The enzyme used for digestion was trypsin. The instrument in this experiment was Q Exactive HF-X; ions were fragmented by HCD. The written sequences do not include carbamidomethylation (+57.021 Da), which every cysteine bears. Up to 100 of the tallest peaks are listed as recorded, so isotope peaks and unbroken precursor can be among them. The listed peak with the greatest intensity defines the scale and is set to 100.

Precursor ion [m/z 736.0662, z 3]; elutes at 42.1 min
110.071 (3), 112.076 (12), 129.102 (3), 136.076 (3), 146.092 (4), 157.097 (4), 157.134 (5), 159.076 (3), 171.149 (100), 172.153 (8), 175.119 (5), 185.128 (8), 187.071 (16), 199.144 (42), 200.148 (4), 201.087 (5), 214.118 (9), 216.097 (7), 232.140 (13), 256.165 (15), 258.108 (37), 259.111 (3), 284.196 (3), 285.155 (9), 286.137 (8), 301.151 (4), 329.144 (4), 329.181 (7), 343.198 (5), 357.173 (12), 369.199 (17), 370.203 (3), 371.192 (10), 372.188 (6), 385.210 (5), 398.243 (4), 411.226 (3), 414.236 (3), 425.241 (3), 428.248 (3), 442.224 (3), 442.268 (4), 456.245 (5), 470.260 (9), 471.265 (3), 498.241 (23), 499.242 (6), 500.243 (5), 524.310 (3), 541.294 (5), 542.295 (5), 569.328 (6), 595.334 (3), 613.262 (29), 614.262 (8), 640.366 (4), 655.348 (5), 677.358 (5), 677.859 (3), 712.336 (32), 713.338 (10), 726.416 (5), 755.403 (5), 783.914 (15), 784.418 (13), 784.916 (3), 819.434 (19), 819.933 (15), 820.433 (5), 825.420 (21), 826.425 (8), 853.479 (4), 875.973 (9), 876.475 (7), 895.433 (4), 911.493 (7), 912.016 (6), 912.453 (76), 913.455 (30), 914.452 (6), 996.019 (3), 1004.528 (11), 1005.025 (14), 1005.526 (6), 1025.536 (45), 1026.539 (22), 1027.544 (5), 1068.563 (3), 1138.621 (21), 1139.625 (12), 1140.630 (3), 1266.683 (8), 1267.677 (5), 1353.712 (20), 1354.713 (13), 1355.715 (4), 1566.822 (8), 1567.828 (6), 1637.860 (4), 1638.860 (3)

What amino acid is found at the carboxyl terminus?
Arginine [R].

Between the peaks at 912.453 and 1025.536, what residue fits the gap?
Gap: 113.083 | Match: leucine or isoleucine (L/I) | Residue mass: 113.084

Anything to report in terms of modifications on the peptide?
Yes, list formylation on K9.

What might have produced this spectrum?
* VVGEALAGK(+27.99)SQLLSLVDEHGR, good, 90%

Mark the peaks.
110.071 [imm H]; 129.102 [internal VG-CO]; 157.097 [internal VG]; 157.134 [internal AL-CO]; 159.076 [internal GE-CO]; 171.149 [a2+]; 172.153 [a2+ 13C]; 175.119 [y1+]; 185.128 [internal AL]; 187.071 [internal GE]; 199.144 [b2+]; 200.148 [b2+ 13C]; 201.087 [internal EA]; 214.118 [internal GK(+27.99)]; 216.097 [internal SQ]; 232.140 [y2+]; 256.165 [b3+]; 258.108 [internal GEA]; 259.111 [internal GEA 13C]; 285.155 [internal AGK(+27.99)]; 286.137 [internal VGE]; 301.151 [internal GK(+27.99)S]; 329.181 [internal SQL]; 369.199 [y3+]; 370.203 [y3+ 13C]; 371.192 [internal GEAL]; 372.188 [internal K(+27.99)SQ]; 385.210 [b4+]; 428.248 [a5+]; 442.268 [internal SQLL]; 456.245 [b5+]; 498.241 [y4+]; 499.242 [y4+ 13C]; 569.328 [b6+]; 640.366 [b7+]; 677.358 [y12++]; 677.859 [y12++ 13C]; 712.336 [y6+]; 713.338 [y6+ 13C]; 755.403 [y13++]; 783.914 [y14++]; 784.418 [y14++ 13C]; 784.916 [y14++ 13C2]; 819.434 [y15++]; 819.933 [y15++ 13C]; 820.433 [y15++ 13C2]; 825.420 [y7+]; 826.425 [y7+ 13C]; 853.479 [b9+]; 875.973 [y16++]; 876.475 [y16++ 13C]; 895.433 [y8-NH3+]; 911.493 [y17++]; 912.453 [y8+]; 913.455 [y8+ 13C]; 914.452 [y8+ 13C2]; 1004.528 [y19++]; 1005.025 [y19++ 13C]; 1005.526 [y19++ 13C2]; 1025.536 [y9+]; 1026.539 [y9+ 13C]; 1027.544 [y9+ 13C2]; 1068.563 [b11+]; 1138.621 [y10+]; 1139.625 [y10+ 13C]; 1140.630 [y10+ 13C2]; 1266.683 [y11+]; 1267.677 [y11+ 13C]; 1353.712 [y12+]; 1354.713 [y12+ 13C]; 1355.715 [y12+ 13C2]; 1566.822 [y14+]; 1567.828 [y14+ 13C]; 1637.860 [y15+]; 1638.860 [y15+ 13C]

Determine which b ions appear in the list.
b2, b3, b4, b5, b6, b7, b9 and b11.

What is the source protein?
ATP-binding protein (SCO5169, Q9FBI9), residues 47 to 67.

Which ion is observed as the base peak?
The signal at m/z 171.149 corresponds to a2+, namely the first 2 residues (VV), charge 1+, minus CO.